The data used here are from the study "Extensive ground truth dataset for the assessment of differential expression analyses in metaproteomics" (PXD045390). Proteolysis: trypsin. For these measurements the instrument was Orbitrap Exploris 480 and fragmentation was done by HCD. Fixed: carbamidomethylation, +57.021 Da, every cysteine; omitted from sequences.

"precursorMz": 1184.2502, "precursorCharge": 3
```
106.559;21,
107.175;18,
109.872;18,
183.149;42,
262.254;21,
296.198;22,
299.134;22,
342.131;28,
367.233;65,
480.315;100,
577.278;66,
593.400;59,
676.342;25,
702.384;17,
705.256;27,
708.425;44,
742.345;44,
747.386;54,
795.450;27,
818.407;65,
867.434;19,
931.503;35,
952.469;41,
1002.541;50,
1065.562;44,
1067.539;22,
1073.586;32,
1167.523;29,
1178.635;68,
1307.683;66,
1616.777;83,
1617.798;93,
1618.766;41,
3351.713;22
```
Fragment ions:
577.278,y_4
676.342,y_5
747.386,y_6
818.407,y_7
931.503,y_8
1002.541,y_9
1073.586,y_10
1616.777,y_15
742.345,b_8
952.469,b_10
1065.562,b_11
1178.635,b_12
1307.683,b_13
299.134,int. PNS
342.131,int. PED
Sequences that fit:
#1 LSGPNASDPILIEPNSLSEPEDMAAALAAVELCR (good, 90%)
Modifications: only the fixed ones | Calculated monoisotopic mass: 3549.7331 Da | Mass error: -1.2 ppm | Bonds covered: 13 of 33 | Observed mass: 3549.729 Da | Residues the ladder does not order: L1-D8, P9-I10, P14-E19, P20-A24, E31-R34